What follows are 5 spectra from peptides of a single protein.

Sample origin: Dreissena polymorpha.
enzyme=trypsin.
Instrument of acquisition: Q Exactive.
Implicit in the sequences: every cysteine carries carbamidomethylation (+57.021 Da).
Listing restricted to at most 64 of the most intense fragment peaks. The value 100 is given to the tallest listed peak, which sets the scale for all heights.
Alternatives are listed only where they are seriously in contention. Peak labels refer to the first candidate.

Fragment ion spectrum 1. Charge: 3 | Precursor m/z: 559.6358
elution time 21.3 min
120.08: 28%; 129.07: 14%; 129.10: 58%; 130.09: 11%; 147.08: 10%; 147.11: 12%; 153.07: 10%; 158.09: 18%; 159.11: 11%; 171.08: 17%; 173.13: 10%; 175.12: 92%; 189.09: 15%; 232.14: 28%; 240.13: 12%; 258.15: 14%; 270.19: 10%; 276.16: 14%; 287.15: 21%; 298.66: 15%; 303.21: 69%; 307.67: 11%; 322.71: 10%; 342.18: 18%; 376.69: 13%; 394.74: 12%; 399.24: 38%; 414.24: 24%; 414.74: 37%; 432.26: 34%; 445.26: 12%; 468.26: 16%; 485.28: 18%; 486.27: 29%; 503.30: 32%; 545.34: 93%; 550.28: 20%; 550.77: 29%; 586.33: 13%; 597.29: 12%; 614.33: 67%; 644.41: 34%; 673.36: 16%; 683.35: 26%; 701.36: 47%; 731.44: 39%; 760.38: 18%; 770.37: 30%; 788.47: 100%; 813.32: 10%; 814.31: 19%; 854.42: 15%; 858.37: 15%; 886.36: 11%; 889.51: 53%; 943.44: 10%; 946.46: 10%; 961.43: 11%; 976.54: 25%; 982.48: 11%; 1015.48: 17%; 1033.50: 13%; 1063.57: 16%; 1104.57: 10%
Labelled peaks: 158.09 y1-NH3, 171.08 internal ST-H2O, 175.12 y1, 189.09 internal ST, 240.13 internal EK-H2O, 258.15 internal EK, 270.19 b2, 298.66 b5-H2O(2+), 303.21 y2, 307.67 b5(2+), 322.71 y5(2+), 342.18 b6-H2O(2+), 394.74 y7(2+), 399.24 b3, 414.24 y3-H2O, 432.26 y3, 445.26 y8(2+), 468.26 b4-H2O, 486.27 b4, 545.34 y4, 586.33 a5, 614.33 b5, 644.41 y5, 673.36 a6, 683.35 b6-H2O, 701.36 b6, 731.44 y6, 788.47 y7, 889.51 y8, 946.46 b9, 976.54 y9, 1015.48 b10-H2O, 1033.50 b10, 1063.57 y10
Shortlist:
1) RLESQSSTGSVLEKR, 99%

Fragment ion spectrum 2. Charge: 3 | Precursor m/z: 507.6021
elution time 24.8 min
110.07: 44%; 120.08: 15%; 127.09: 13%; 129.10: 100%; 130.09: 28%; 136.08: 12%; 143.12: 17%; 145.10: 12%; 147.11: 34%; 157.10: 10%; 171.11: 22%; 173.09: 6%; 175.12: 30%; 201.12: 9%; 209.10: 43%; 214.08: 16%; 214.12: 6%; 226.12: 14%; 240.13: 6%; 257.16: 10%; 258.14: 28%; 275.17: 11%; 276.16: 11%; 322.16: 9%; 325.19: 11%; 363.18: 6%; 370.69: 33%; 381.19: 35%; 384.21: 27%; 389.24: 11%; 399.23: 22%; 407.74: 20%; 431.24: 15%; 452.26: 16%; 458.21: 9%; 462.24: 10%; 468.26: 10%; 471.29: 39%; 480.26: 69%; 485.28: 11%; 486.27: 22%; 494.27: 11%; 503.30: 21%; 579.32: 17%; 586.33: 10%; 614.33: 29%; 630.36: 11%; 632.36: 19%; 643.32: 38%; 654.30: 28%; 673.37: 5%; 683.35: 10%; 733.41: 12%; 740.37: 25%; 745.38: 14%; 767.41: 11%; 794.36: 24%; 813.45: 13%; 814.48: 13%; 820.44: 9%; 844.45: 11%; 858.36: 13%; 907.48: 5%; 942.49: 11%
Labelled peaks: 127.09 b2-NH3(2+), 129.10 y1-H2O, 130.09 y1-NH3, 147.11 y1, 258.14 y2-H2O, 276.16 y2, 389.24 y3, 399.23 b3, 468.26 b4-H2O, 486.27 b4, 586.33 a5, 614.33 b5, 632.36 y6, 683.35 b6-H2O, 733.41 y7, 820.44 y8, 907.48 y9
Shortlist:
1) RLESQSSTGSVLEK, 99%

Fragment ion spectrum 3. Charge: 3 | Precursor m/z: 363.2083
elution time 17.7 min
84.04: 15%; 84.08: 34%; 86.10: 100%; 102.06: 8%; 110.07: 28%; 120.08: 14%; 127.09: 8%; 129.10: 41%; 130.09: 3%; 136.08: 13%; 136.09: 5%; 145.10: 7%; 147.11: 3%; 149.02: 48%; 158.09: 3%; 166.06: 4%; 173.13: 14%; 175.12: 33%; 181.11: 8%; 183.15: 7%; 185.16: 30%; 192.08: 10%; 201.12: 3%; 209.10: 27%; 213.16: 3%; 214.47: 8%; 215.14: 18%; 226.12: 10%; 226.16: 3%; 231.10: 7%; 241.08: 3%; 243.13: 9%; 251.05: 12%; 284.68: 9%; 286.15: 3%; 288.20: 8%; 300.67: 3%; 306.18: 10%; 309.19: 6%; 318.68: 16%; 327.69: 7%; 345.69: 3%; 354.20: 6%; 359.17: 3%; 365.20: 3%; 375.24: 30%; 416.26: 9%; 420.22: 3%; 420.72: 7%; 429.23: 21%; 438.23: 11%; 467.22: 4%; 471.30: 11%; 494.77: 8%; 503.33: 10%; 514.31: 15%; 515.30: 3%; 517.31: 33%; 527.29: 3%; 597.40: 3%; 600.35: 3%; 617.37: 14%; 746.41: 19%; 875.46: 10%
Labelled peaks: 84.04 Imm-E-H2O, 84.08 Imm-K-NH3, 86.10 Imm-L/I, 102.06 Imm-E, 158.09 y1-NH3, 175.12 y1, 185.16 a2, 213.16 b2, 288.20 y2, 300.67 y5-NH3(2+), 309.19 y5(2+), 375.24 y3, 429.23 y7-H2O(2+), 438.23 y7(2+), 494.77 y8(2+), 503.33 y4, 600.35 y5-NH3, 617.37 y5, 746.41 y6, 875.46 y7
Shortlist:
1) VIEENKSLR, 99%

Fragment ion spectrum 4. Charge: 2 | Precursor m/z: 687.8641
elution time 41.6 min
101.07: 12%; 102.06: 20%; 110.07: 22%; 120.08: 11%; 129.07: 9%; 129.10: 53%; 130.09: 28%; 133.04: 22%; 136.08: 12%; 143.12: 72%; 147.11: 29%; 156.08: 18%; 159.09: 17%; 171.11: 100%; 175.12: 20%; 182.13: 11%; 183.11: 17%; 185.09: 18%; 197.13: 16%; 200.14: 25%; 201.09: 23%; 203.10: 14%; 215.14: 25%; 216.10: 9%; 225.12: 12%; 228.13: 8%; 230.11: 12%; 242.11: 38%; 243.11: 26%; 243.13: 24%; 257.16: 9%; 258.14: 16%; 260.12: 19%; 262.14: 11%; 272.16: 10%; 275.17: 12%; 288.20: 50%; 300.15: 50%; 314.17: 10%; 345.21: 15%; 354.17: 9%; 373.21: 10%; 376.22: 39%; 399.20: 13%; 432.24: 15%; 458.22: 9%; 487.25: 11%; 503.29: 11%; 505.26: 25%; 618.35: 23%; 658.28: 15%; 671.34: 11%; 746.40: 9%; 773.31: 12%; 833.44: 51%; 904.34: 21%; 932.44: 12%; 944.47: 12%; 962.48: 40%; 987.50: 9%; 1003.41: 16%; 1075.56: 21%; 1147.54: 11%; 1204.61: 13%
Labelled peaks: 101.07 Imm-Q, 102.06 Imm-E, 129.10 y1-H2O, 130.09 y1-NH3, 143.12 a2, 147.11 y1, 171.11 b2, 201.09 internal AE, 215.14 internal EL-CO, 216.10 internal SQ, 225.12 internal EL-H2O, 230.11 internal TQ, 243.13 internal EL, 257.16 y2-H2O, 258.14 y2-NH3, 272.16 a3, 275.17 y2, 300.15 b3, 314.17 internal AEL, 376.22 y3, 458.22 internal LESQ, 487.25 y4-H2O, 505.26 y4, 618.35 y5, 746.40 y6, 833.44 y7, 944.47 y8-H2O, 962.48 y8, 1075.56 y9, 1204.61 y10
Shortlist:
1) VAELESQLETQK, 90%

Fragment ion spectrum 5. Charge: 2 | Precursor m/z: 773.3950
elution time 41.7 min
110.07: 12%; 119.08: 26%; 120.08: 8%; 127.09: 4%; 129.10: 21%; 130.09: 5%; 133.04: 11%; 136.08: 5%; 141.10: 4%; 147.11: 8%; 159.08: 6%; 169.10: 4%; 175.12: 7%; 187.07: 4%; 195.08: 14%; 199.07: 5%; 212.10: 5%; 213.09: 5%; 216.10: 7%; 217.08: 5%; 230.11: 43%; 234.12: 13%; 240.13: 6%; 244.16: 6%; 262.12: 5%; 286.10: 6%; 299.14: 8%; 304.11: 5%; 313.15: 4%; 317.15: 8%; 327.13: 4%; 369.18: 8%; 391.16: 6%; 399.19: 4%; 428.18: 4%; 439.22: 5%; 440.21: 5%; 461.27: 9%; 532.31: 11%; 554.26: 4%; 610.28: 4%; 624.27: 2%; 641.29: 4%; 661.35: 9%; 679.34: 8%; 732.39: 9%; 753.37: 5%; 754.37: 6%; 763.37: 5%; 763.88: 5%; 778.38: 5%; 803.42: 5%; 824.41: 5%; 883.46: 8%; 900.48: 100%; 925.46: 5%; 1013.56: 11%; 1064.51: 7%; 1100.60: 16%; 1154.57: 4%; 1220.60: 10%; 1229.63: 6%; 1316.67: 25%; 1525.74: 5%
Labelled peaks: 129.10 y1-H2O, 130.09 y1-NH3, 141.10 internal PA-CO, 147.11 y1, 169.10 internal PA, 199.07 internal SE-H2O, 212.10 b2-H2O, 213.09 b2-NH3, 216.10 internal QS, 217.08 internal SE, 230.11 b2, 240.13 internal PAA, 286.10 internal SES-H2O, 299.14 b3-H2O, 304.11 internal SES, 317.15 b3, 369.18 internal PAAE, 428.18 b4-H2O, 440.21 internal PAAEA, 461.27 y4, 532.31 y5, 554.26 internal PAAEAN, 661.35 y6, 732.39 y7, 803.42 y8, 883.46 y9-NH3, 900.48 y9, 1013.56 y10, 1100.60 y11, 1229.63 y12, 1316.67 y13
Shortlist:
1) TQSESLPAAEANSLK, 99%

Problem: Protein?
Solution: Uncharacterized protein (DPMN_088340, A0A9D4QX75).

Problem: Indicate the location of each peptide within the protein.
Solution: VIEENKSLR (334-342), TQSESLPAAEANSLK (348-362), RLESQSSTGSVLEK (402-415), RLESQSSTGSVLEKR (402-416), VAELESQLETQK (587-598).

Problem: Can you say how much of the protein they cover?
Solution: Of the 955 residues in the protein, the peptides cover 51, or 5%.